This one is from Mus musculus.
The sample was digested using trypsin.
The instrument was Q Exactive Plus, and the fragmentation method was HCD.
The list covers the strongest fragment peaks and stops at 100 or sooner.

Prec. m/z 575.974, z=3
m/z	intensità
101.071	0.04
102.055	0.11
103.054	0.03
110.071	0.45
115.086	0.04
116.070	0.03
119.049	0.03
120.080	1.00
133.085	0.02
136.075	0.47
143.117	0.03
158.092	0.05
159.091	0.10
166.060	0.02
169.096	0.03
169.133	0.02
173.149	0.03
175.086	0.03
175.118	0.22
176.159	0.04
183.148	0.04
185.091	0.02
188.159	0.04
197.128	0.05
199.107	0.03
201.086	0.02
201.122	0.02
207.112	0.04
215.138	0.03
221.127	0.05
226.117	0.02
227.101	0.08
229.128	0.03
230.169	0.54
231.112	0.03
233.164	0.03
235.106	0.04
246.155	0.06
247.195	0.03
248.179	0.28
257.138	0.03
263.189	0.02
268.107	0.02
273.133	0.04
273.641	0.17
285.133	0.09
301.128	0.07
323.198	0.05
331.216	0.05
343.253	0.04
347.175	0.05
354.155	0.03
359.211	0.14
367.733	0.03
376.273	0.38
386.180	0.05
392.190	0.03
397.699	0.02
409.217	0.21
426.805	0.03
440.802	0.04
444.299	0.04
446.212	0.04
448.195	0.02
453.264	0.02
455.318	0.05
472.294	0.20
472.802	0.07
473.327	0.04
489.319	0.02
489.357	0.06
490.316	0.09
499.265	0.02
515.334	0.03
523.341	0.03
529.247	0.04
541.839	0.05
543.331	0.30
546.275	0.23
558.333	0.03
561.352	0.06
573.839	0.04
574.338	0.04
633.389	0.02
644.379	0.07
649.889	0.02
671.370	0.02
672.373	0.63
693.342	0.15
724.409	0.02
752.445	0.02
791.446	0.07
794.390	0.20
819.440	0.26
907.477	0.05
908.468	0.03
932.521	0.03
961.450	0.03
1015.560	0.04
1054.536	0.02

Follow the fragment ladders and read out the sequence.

Precursor m/z 575.974, charge 3+, neutral mass 1724.900 Da.

Stepping through the y ions from the C-terminus, beginning from water plus a proton (19.018):
y1 175.118: +156.100 = R
y2 246.155: +71.037 = A
y3 409.217: +163.062 = Y
y4 546.275: +137.058 = H
y5 693.342: +147.067 = F
y6 794.390: +101.048 = T
y7 907.477: +113.087 = L/I
y8 1054.536: +147.059 = F
Between the last y ion and the whole peptide (MH+): 671.37 = residues left unassigned

b ions, from the N-terminus, starting at a proton (1.007):
b1 359.211: +358.204 = E with the terminal +229.16
b2 472.294: +113.083 = L/I
b3 543.331: +71.037 = A
b4 672.373: +129.042 = E
b5 819.440: +147.067 = F
b6 932.521: +113.081 = L/I

The peptide matched here is [+229.1629]-ELAEFLTFHYAR; its mass is calculated as 1724.909 Da. Note that the steps do not separate L from I.

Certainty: 0.99
Fragment ions: immonium E (102.055) | immonium H (110.071) | immonium F (120.080) | immonium Y (136.075) | y1-NH3 (158.092) | y1 (175.118) | internal LT-H2O (197.128) | internal AE (201.086) | internal YA-CO (207.112) | internal LT (215.138) | y2-NH3 (229.128) | whole tag (230.169) | internal YA (235.106) | y2 (246.155) | internal FH-CO (257.138) | internal HY-CO (273.133) | y4(2+) (273.641) | internal FH (285.133) | internal HY (301.128) | a1 (331.216) | y5(2+) (347.175) | b1 (359.211) | internal TFH (386.180) | y3-NH3 (392.190) | y6(2+) (397.699) | y3 (409.217) | a2 (444.299) | internal FHY (448.195) | b2 (472.294) | internal LTFH (499.265) | a3 (515.334) | y4-NH3 (529.247) | b3 (543.331) | y4 (546.275) | a4 (644.379) | b4 (672.373) | y5 (693.342) | a5 (791.446) | y6 (794.390) | b5 (819.440) | y7 (907.477) | b6 (932.521) | b7-H2O (1015.560) | y8 (1054.536)